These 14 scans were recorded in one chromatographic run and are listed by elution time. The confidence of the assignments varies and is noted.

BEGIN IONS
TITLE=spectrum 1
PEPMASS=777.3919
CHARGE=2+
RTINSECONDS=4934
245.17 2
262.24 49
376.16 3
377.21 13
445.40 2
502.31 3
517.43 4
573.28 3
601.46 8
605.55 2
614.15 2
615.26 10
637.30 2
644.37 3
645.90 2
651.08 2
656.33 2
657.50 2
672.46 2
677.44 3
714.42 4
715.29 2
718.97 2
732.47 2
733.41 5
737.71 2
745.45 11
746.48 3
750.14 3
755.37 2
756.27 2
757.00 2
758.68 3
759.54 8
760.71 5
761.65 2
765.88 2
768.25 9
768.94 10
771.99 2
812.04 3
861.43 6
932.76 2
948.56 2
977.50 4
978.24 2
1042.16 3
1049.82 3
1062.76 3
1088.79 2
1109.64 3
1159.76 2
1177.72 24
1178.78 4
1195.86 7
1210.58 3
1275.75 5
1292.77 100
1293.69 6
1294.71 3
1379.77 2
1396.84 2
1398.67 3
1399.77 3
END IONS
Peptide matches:
* (tmt)-NTGVLFSNDN(deam)SR (0.99)
Calculated monoisotopic mass: 1552.7684 Da
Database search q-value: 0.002
Protein match: Nucleolar protein 1 (PAPYR_1303, A0ABQ8UXL4)
Position in protein: 285-296
Fragment ions:
y2-NH3+: 245.17
y2+: 262.24
y3+: 377.21
b2+: 445.40
b3+: 502.31
b4+: 601.46
b5+: 714.42
b5+ iso1: 715.29
p-H2O++: 768.25
b7+: 948.56
b8+: 1062.76
y10+: 1109.64
b9-H2O+: 1159.76
b9+: 1177.72
b9+ iso1: 1178.78
y11+: 1210.58
b10-NH3+: 1275.75
b10+: 1292.77
b10+ iso1: 1293.69
b11+: 1379.77

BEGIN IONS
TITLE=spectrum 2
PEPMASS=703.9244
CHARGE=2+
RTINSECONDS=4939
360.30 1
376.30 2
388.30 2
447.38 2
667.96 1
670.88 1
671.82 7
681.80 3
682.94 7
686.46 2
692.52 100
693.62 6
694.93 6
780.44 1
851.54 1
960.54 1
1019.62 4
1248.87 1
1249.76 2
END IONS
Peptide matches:
* (tmt)-GTPAASFVAK(tmt) (0.90)
Calculated monoisotopic mass: 1405.8335 Da
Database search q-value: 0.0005
Protein match: Man1/Src1-like C-terminal domain-containing protein (PAPYR_8339, A0ABQ8UGJ0)
Position in protein: 606-615
Fragment ions:
a2+: 360.30
y1+: 376.30
b2+: 388.30
y2+: 447.38
a6+: 686.46
p-H2O++: 694.93
b8+: 960.54
y8+: 1019.62

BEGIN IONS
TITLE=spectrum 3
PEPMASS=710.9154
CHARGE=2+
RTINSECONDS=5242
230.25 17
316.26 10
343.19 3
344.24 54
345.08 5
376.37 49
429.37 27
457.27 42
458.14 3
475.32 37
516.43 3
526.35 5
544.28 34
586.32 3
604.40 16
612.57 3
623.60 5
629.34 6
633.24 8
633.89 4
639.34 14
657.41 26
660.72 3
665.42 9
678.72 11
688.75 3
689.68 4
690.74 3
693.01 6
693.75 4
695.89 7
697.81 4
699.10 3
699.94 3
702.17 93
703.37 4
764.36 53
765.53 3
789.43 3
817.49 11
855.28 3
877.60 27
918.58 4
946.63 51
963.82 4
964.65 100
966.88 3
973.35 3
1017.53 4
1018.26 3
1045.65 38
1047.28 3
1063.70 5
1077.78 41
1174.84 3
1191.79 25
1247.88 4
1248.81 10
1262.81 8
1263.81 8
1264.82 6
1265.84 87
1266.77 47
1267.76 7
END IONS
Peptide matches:
* (tmt)-NISIC(cam)Q(deam)VK(tmt) (0.99)
Calculated monoisotopic mass: 1419.8161 Da
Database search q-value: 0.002
Protein match: Ubiquitinconjugating enzyme subfamily protein (PAPYR_6789, A0ABQ8UK41)
Position in protein: 1375-1382
Fragment ions:
a1+: 316.26
b1+: 344.24
y1+: 376.37
a2+: 429.37
b2+: 457.27
b2+ iso1: 458.14
y2+: 475.32
a3+: 516.43
b3-H2O+: 526.35
b3+: 544.28
y3-H2O+: 586.32
y3+: 604.40
b4-H2O+: 639.34
b4+: 657.41
p-H2O++: 702.17
y4+: 764.36
y4+ iso1: 765.53
b5+: 817.49
y5+: 877.60
a6+: 918.58
b6+: 946.63
y6+: 964.65
b7+: 1045.65
y7+: 1077.78

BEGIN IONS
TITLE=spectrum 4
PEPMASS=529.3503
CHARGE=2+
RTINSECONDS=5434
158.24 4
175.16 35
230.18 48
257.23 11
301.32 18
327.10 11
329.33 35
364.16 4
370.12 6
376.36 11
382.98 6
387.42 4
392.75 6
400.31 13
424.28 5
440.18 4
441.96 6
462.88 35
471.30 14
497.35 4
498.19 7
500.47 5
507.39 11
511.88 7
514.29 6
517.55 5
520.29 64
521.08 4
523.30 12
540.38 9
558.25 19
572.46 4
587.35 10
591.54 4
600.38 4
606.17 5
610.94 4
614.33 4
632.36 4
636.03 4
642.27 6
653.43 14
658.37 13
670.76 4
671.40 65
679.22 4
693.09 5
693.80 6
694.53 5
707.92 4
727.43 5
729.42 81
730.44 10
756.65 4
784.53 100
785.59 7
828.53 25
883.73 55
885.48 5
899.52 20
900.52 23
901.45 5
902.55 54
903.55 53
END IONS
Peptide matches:
* (tmt)-VAASLLVR (0.99)
Calculated monoisotopic mass: 1056.6858 Da
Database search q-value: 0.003
Protein match: Uncharacterized protein (PAPYR_7483, A0ABQ8UD57)
Position in protein: 1429-1436
Fragment ions:
y1+: 175.16
y2-NH3+: 257.23
a1+: 301.32
b1+: 329.33
y3+: 387.42
b2+: 400.31
b3+: 471.30
y4+: 500.47
p-H2O++: 520.29
b4-H2O+: 540.38
b4+: 558.25
y5+: 587.35
b5-H2O+: 653.43
y6+: 658.37
b5+: 671.40
y7+: 729.42
y7+ iso1: 730.44
b6+: 784.53
b6+ iso1: 785.59
b7+: 883.73

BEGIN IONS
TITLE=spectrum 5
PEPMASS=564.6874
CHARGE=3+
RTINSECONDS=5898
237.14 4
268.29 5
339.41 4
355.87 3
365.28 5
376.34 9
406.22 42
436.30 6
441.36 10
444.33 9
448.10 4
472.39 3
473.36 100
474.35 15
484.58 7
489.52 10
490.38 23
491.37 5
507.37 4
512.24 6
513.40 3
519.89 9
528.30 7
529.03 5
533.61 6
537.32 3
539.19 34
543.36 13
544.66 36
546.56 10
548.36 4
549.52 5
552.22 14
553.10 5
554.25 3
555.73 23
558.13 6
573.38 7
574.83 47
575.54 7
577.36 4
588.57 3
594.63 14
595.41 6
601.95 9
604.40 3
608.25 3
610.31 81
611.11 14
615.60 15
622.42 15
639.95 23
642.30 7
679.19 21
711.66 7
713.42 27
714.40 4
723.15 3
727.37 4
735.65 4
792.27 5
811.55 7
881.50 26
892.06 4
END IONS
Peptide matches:
* (tmt)-EIAVAPAPVAAPK(tmt) (0.99)
Calculated monoisotopic mass: 1691.0387 Da
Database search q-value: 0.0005
Protein match: Uncharacterized protein (PAPYR_6916, A0ABQ8ULB2)
Position in protein: 180-192
Fragment ions:
y1+: 376.34
y6++ or b6++: 406.22
b7++: 441.36
a2+: 444.33
b2+: 472.39
y2+: 473.36
y2+ iso1: 474.35
y8++: 490.38
b9++: 539.19
b3+: 543.36
b10++: 574.83
b11++: 610.31
b5+: 713.42
y6+: 811.55
b7+: 881.50

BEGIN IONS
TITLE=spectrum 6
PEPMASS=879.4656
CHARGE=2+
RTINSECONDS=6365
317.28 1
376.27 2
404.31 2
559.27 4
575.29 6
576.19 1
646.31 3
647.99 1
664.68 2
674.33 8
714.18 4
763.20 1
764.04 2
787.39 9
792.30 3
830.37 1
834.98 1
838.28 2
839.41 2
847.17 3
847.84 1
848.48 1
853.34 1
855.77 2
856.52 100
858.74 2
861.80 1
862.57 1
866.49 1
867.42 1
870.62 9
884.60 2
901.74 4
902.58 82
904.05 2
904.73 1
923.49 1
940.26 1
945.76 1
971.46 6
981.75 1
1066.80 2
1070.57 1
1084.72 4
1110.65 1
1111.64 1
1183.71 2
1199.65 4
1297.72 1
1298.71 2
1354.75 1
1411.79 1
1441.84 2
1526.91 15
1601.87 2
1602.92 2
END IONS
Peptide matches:
* (tmt)-SSGNVIDPAEVIN(deam)GR (0.99)
Calculated monoisotopic mass: 1756.9158 Da
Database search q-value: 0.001
Protein match: valine--tRNA ligase (PAPYR_5117, A0ABQ8UM49)
Position in protein: 616-630
Fragment ions:
y5+: 559.27
b4+: 575.29
b4+ iso1: 576.19
a5+: 646.31
b5+: 674.33
b6+: 787.39
y8+: 856.52
p-H2O++: 870.62
b7-H2O+: 884.60
b7+: 902.58
y9+: 971.46
y10+: 1084.72
b10+: 1199.65
b11+: 1298.71
b13+: 1526.91

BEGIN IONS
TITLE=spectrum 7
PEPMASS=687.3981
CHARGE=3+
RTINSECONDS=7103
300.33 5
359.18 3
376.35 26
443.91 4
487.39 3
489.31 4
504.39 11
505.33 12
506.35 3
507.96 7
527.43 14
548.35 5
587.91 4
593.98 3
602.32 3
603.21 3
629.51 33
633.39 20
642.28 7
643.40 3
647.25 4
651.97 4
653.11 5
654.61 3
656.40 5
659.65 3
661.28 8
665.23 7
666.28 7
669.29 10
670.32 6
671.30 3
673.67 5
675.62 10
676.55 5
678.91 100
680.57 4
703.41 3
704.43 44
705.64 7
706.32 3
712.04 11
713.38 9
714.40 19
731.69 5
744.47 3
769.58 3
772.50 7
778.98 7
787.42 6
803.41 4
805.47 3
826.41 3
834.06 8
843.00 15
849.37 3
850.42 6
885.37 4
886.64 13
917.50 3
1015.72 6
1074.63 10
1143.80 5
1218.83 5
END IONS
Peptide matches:
* (tmt)-ALLPYVEQNVAQ(deam)QK(tmt) (0.60)
* (tmt)-ALLPYVEQNVAQQ(deam)K(tmt) (0.40)
Protein match: Serine/threonine-protein phosphatase 2A 65 kDa regulatory subunit A beta (PAPYR_3835, A0ABQ8ULQ0)
Position in protein: 552-565
Fragment ions, assuming the first:
y1+: 376.35
y2-NH3+: 487.39
y2+: 504.39
b3+: 527.43
y8++: 587.91
b9++: 629.51
y3+: 633.39
b10++: 678.91
y4+: 704.43
b11++: 714.40
b5-H2O+: 769.58
b12++: 778.98
b13-H2O++: 834.06
b13++: 843.00
b6+: 886.64
y6+: 917.50
b7+: 1015.72
b8+: 1143.80

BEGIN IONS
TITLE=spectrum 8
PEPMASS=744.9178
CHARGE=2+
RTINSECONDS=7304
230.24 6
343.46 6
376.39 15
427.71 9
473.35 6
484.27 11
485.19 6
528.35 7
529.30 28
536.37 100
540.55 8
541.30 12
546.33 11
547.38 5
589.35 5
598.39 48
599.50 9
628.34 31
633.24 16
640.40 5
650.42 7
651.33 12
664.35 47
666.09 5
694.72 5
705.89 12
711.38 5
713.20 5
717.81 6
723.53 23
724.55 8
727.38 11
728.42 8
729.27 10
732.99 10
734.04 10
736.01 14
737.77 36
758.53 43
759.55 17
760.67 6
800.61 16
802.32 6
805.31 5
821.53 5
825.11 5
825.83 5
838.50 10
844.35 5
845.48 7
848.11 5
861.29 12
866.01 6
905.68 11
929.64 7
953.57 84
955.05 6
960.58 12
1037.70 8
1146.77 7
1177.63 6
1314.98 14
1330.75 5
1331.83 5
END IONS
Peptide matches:
* (tmt)-IGEVPIN(deam)FVDR (0.99)
Calculated monoisotopic mass: 1487.8187 Da
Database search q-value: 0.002
Protein match: Dolichol-phosphate mannosyltransferase subunit 1 (PAPYR_4204, A0ABQ8UKS7)
Position in protein: 201-211
Fragment ions:
b1+: 343.46
b3+: 529.30
y4+: 536.37
b4+: 628.34
y5-H2O+: 633.24
y5+: 651.33
p-H2O++: 736.01
b6+: 838.50
y7-NH3+: 844.35
y7+: 861.29
b7+: 953.57
y8+: 960.58
y10+: 1146.77

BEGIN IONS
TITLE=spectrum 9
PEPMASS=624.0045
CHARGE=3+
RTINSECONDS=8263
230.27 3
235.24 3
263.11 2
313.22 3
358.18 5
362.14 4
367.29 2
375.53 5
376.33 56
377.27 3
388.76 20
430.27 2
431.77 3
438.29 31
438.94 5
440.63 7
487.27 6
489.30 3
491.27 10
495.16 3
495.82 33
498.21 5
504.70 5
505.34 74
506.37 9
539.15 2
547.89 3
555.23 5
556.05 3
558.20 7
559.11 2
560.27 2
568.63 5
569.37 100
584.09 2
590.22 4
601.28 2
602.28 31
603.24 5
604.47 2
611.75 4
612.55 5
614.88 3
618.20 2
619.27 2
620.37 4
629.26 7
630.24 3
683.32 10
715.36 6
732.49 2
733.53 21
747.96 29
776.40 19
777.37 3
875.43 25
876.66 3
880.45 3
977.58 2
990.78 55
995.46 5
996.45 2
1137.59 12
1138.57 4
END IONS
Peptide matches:
* (tmt)-EAQAFVDFLN(deam)EK(tmt) (0.98)
Calculated monoisotopic mass: 1868.9926 Da
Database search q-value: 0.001
Protein match: protein disulfide-isomerase (PAPYR_5846, A0ABQ8UI21)
Position in protein: 235-246
Fragment ions:
y4++: 367.29
y1+: 376.33
y1+ iso1: 377.27
b5++: 388.76
b2+: 430.27
b6++: 438.29
b7++: 495.82
y6++: 498.21
y2+: 505.34
y2+ iso1: 506.37
y7++: 547.89
b3+: 558.20
b3+ iso1: 559.11
b8++: 569.37
y3-H2O+: 602.28
y3-H2O+ iso1: 603.24
y3+: 620.37
b4+: 629.26
b4+ iso1: 630.24
b10++: 683.32
y4-H2O+: 715.36
y4+: 733.53
b5+: 776.40
b5+ iso1: 777.37
b6+: 875.43
y5+: 880.45
b7+: 990.78
y6+: 995.46
y6+ iso1: 996.45
b8+: 1137.59
b8+ iso1: 1138.57

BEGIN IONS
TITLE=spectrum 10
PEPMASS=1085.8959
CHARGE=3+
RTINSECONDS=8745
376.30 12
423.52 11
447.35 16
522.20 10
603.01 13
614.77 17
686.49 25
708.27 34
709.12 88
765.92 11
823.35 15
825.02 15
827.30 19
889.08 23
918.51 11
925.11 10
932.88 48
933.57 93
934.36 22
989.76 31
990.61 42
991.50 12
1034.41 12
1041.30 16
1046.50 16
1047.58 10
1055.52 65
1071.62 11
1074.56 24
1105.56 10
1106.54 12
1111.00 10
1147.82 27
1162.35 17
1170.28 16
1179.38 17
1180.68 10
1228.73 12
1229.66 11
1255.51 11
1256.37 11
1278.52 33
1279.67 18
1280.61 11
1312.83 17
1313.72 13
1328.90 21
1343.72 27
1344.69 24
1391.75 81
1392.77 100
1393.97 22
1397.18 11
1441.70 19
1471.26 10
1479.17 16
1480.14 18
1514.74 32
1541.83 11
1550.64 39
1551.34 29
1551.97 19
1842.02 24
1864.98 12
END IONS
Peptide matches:
* (tmt)-GNC(cam)FLQQ(deam)AEIPDPLVDPTTNEPVNK(tmt) (0.25)
* (tmt)-GNC(cam)FLQ(deam)QAEIPDPLVDPTTNEPVNK(tmt) (0.20)
* (tmt)-GN(deam)C(cam)FLQQAEIPDPLVDPTTNEPVNK(tmt) (0.20)
Fragment ions, assuming the first:
y1+: 376.30
y9++: 614.77
y4+: 686.49
b4+: 708.27
y13++: 827.30
y15++: 932.88
y16++: 989.76
y9+: 1228.73
y9+ iso1: 1229.66
b9+: 1278.52
b9+ iso1: 1279.67
y10+: 1343.72
y10+ iso1: 1344.69
b10+: 1391.75
y15+: 1864.98

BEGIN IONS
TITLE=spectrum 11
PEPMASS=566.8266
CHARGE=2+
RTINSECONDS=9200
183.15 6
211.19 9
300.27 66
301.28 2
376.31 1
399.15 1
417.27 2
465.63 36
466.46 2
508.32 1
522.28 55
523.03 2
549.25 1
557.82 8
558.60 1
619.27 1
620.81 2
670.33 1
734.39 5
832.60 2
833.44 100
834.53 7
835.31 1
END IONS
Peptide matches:
* (tmt)-ELFDVPIA (0.75)
Fragment ions:
y3+: 300.27
p-H2O++: 557.82
b4+: 734.39
b5+: 833.44
b5+ iso1: 834.53

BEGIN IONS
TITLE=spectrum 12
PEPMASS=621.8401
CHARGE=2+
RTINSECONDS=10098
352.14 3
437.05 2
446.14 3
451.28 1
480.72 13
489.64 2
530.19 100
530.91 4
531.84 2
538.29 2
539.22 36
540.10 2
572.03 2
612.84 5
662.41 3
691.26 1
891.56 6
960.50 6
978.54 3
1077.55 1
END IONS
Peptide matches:
* (tmt)-AGFWTVSVF (0.90)
Calculated monoisotopic mass: 1241.6647 Da
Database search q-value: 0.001
Protein match: Tenascin (PAPYR_951, A0ABQ8UT77)
Position in protein: 504-512
Fragment ions:
y3+: 352.14
y4+: 451.28
p-H2O++: 612.84
b6+: 891.56
b7-H2O+: 960.50
b7+: 978.54
b8+: 1077.55

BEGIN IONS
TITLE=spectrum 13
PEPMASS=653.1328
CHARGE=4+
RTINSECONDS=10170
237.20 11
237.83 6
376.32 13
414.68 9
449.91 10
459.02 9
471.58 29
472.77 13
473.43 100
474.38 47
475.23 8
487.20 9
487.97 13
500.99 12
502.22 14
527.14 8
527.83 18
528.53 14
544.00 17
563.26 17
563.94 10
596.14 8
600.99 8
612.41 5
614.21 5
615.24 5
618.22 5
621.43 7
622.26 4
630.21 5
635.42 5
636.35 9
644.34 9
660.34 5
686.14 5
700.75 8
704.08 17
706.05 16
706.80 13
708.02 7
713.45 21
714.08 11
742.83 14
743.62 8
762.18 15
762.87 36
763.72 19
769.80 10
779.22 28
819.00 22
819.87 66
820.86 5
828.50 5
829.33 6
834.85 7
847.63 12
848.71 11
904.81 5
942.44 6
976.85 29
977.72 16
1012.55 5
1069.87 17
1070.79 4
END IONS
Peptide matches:
* (tmt)-GVINSAGLLADGLLLGQ(deam)QWPK(tmt) (0.45)
* (tmt)-GVINSAGLLADGLLLGQQ(deam)WPK(tmt) (0.35)
Fragment ions, assuming the first:
y2++: 237.20
y1+: 376.32
y5++: 459.02
y2+: 473.43
y7++: 544.00
b10++: 563.26
b13++: 706.05
y11++: 742.83
b14++: 762.87
b15++: 819.00
b7+: 828.50
y13++: 834.85
b16++: 847.63

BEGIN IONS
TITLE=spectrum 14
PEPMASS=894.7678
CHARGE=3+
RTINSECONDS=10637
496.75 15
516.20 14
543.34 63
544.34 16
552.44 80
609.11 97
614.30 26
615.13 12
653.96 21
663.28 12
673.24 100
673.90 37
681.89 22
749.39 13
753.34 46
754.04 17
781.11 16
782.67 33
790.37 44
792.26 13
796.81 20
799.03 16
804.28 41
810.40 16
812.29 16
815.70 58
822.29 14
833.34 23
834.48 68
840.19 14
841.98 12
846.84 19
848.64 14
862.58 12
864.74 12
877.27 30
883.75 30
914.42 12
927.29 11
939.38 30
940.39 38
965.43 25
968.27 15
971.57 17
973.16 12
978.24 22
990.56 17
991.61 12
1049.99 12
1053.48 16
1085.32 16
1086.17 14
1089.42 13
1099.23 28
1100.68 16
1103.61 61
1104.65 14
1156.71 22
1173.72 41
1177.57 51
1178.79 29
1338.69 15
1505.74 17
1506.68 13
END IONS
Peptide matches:
* (tmt)-EAC(cam)EAVTILEC(cam)PPMVVC(cam)GVVGY (0.90)
Calculated monoisotopic mass: 2681.2776 Da
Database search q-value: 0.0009
Protein match: 60S ribosomal protein L3 (PAPYR_9099, A0ABQ8UBZ4)
Position in protein: 69-90
Fragment ions:
b8++: 552.44
y7+: 753.34
b5+: 790.37
y8-H2O+: 834.48
b15++ or y9-H2O+: 965.43
b7+: 990.56
b7+ iso1: 991.61
b8+: 1103.61
b8+ iso1: 1104.65
y11+: 1177.57
b11+: 1505.74
b11+ iso1: 1506.68

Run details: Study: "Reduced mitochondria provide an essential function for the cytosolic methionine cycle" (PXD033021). Sample: Paratrimastix pyriformis. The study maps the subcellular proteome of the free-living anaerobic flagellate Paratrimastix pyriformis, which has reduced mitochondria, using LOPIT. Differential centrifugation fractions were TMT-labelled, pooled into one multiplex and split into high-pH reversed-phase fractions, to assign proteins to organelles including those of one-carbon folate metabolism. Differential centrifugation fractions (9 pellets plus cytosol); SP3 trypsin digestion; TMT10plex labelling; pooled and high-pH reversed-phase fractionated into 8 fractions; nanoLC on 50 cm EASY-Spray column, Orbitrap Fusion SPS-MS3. Experimental condition: material: cells; tmt channels: differential centrifugation subcellular fractions (LOPIT). The proteins had been digested by trypsin. Spectra were acquired by CID fragmentation; the instrument was Orbitrap Fusion. Fragment tolerance: 0.5 m/z.